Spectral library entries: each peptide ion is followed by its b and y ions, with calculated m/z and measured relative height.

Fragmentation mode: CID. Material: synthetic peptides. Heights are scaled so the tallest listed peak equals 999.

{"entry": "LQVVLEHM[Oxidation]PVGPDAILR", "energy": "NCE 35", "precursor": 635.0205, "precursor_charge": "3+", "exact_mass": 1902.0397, "peakList": {"201.147": [1, "y3^2"], "242.150": [125, "b2"], "288.203": [4, "y2"], "294.179": [1, "y5^2"], "341.218": [66, "b3"], "342.706": [29, "y6^2"], "371.216": [15, "y7^2"], "401.287": [5, "y3"], "410.240": [2, "b7^2"], "420.751": [1, "y8^2"], "440.287": [22, "b4"], "469.277": [31, "y9^2"], "472.324": [17, "y4"], "483.758": [37, "b8^2"], "532.284": [18, "b9^2"], "542.795": [12, "y10^2"], "553.371": [21, "b5"], "581.818": [186, "b10^2"], "587.351": [11, "y5"], "610.329": [43, "b11^2"], "611.324": [73, "y11^2"], "675.845": [35, "y12^2"], "682.413": [9, "b6"], "684.404": [62, "y6"], "716.369": [7, "b13^2"], "732.387": [153, "y13^2"], "741.425": [241, "y7"], "751.887": [4, "b14^2"], "781.922": [406, "y14^2"], "808.429": [6, "b15^2"], "819.472": [7, "b7"], "831.456": [999, "y15^2"], "840.494": [9, "y8"], "864.971": [2, "b16^2"], "895.485": [20, "y16^2"], "937.547": [43, "y9"], "966.508": [21, "b8"], "1063.560": [2, "b9"], "1084.582": [4, "y10"], "1162.629": [8, "b10"], "1219.650": [8, "b11"], "1221.641": [3, "y11"], "1350.683": [1, "y12"]}}

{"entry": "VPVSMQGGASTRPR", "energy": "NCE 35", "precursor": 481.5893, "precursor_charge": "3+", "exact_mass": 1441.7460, "peakList": {"175.119": [3, "y1"], "197.128": [133, "b2"], "214.640": [3, "y3^2"], "272.172": [11, "y2"], "296.197": [43, "b3"], "308.680": [5, "y5^2"], "344.198": [6, "y6^2"], "372.709": [6, "y7^2"], "383.229": [15, "b4"], "401.220": [71, "y8^2"], "428.273": [8, "y3"], "465.249": [130, "y9^2"], "514.269": [11, "b5"], "529.320": [1, "y4"], "530.769": [105, "y10^2"], "574.285": [577, "y11^2"], "586.298": [10, "b12^2"], "616.353": [24, "y5"], "623.820": [999, "y12^2"], "634.824": [44, "b13^2"], "642.328": [12, "b6"], "672.346": [462, "y13^2"], "687.390": [9, "y6"], "699.349": [2, "b7"], "744.411": [1, "y7"], "756.371": [3, "b8"], "801.433": [1, "y8"], "827.408": [2, "b9"], "914.440": [1, "b10"]}}

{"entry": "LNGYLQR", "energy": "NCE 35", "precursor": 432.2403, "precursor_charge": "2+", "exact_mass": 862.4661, "peakList": {"175.119": [517, "y1"], "228.134": [316, "b2"], "285.156": [109, "b3"], "290.166": [10, "y4^2"], "303.178": [215, "y2"], "318.677": [20, "y5^2"], "375.698": [112, "y6^2"], "416.262": [516, "y3"], "448.219": [90, "b4"], "561.303": [154, "b5"], "579.325": [133, "y4"], "636.346": [999, "y5"], "689.362": [142, "b6"], "750.389": [111, "y6"]}}

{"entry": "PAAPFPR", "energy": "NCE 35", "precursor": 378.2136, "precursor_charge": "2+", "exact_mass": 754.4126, "peakList": {"169.097": [411, "b2"], "175.119": [5, "y1"], "240.134": [498, "b3"], "258.650": [35, "y4^2"], "272.172": [20, "y2"], "294.169": [91, "y5^2"], "337.187": [10, "b4"], "419.240": [32, "y3"], "484.255": [13, "b5"], "516.293": [999, "y4"], "581.308": [3, "b6"], "587.330": [686, "y5"], "658.367": [187, "y6"]}}

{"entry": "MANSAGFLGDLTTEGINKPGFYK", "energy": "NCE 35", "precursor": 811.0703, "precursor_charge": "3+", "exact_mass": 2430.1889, "peakList": {"306.163": [1, "y5^2"], "310.176": [19, "y2"], "317.128": [63, "b3"], "370.211": [7, "y6^2"], "404.160": [78, "b4"], "427.232": [10, "y7^2"], "457.245": [127, "y3"], "475.197": [184, "b5"], "512.285": [23, "y9^2"], "514.266": [36, "y4"], "532.218": [38, "b6"], "611.319": [88, "y5"], "627.330": [41, "y11^2"], "679.287": [41, "b7"], "734.396": [156, "y13^2"], "739.414": [30, "y6"], "791.909": [237, "y14^2"], "792.371": [237, "b8"], "849.392": [15, "b9"], "853.457": [37, "y7"], "876.962": [999, "y16^2"], "959.472": [9, "b19^2"], "964.419": [18, "b10"], "966.541": [18, "y8"], "987.983": [2, "b20^2"], "1023.562": [63, "y9"], "1061.517": [8, "b21^2"], "1077.503": [15, "b11"], "1143.049": [123, "b22^2"], "1152.605": [26, "y10"], "1178.551": [12, "b12"], "1253.652": [9, "y11"], "1279.599": [1, "b13"], "1354.700": [10, "y12"], "1408.641": [5, "b14"], "1465.663": [1, "b15"], "1467.784": [8, "y13"], "1578.747": [3, "b16"], "1582.811": [2, "y14"], "1692.790": [2, "b17"], "1820.885": [1, "b18"]}}

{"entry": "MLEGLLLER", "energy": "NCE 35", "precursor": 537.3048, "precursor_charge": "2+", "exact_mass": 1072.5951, "peakList": {"175.119": [30, "y1"], "245.132": [280, "b2"], "304.162": [125, "y2"], "322.211": [1, "y5^2"], "350.721": [1, "y6^2"], "374.174": [174, "b3"], "415.243": [27, "y7^2"], "417.246": [269, "y3"], "431.196": [47, "b4"], "471.785": [55, "y8^2"], "530.330": [360, "y4"], "544.280": [31, "b5"], "643.414": [69, "y5"], "657.364": [177, "b6"], "700.435": [432, "y6"], "770.448": [114, "b7"], "829.478": [999, "y7"], "899.491": [59, "b8"], "942.562": [101, "y8"]}}

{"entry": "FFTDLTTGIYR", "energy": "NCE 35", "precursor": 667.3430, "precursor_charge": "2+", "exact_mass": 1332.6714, "peakList": {"295.144": [202, "b2"], "305.171": [6, "y5^2"], "338.182": [239, "y2"], "396.192": [108, "b3"], "412.237": [5, "y7^2"], "451.266": [83, "y3"], "508.288": [352, "y4"], "511.219": [354, "b4"], "520.275": [69, "y9^2"], "593.809": [73, "y10^2"], "609.336": [451, "y5"], "624.303": [442, "b5"], "710.383": [856, "y6"], "725.350": [239, "b6"], "823.467": [314, "y7"], "826.398": [133, "b7"], "883.420": [54, "b8"], "938.494": [311, "y8"], "996.504": [121, "b9"], "1039.542": [999, "y9"], "1159.567": [61, "b10"], "1186.610": [106, "y10"]}}

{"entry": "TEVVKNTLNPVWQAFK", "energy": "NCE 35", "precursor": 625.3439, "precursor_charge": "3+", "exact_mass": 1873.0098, "peakList": {"183.113": [19, "y3^2"], "231.098": [152, "b2"], "247.142": [55, "y4^2"], "279.168": [68, "b5^2"], "294.181": [32, "y2"], "330.166": [95, "b3"], "336.190": [3, "b6^2"], "340.182": [34, "y5^2"], "365.218": [67, "y3"], "429.234": [237, "b4"], "438.242": [490, "y7^2"], "443.256": [126, "b8^2"], "493.277": [140, "y4"], "495.264": [555, "y8^2"], "500.277": [263, "b9^2"], "548.803": [317, "b10^2"], "602.330": [492, "y10^2"], "659.351": [131, "y11^2"], "671.372": [65, "b6"], "679.356": [349, "y5"], "691.377": [49, "b12^2"], "723.399": [91, "y12^2"], "755.407": [153, "b13^2"], "772.420": [288, "b7"], "772.933": [288, "y13^2"], "778.425": [166, "y6"], "822.467": [999, "y14^2"], "864.459": [231, "b15^2"], "875.477": [518, "y7"], "885.504": [321, "b8"], "886.988": [169, "y15^2"], "989.520": [340, "y8"], "999.547": [171, "b9"], "1096.600": [11, "b10"], "1102.604": [112, "y9"], "1195.668": [11, "b11"]}}

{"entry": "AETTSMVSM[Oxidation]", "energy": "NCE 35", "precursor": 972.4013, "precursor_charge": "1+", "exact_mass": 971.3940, "peakList": {"302.135": [29, "b3"], "352.154": [74, "y3"], "403.182": [43, "b4"], "483.194": [151, "y4"], "490.214": [74, "b5"], "570.226": [180, "y5"], "621.255": [328, "b6"], "671.274": [129, "y6"], "720.323": [999, "b7"], "772.322": [282, "y7"], "807.355": [362, "b8"], "901.364": [13, "y8"]}}

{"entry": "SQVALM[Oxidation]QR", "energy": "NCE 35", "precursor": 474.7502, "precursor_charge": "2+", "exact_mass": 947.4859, "peakList": {"175.119": [157, "y1"], "216.098": [714, "b2"], "282.152": [4, "y4^2"], "303.178": [126, "y2"], "315.166": [429, "b3"], "317.671": [35, "y5^2"], "386.203": [179, "b4"], "431.234": [100, "y7^2"], "450.213": [284, "y3"], "499.287": [118, "b5"], "563.297": [420, "y4"], "634.334": [999, "y5"], "646.323": [92, "b6"], "733.403": [879, "y6"], "774.381": [167, "b7"], "861.461": [3, "y7"]}}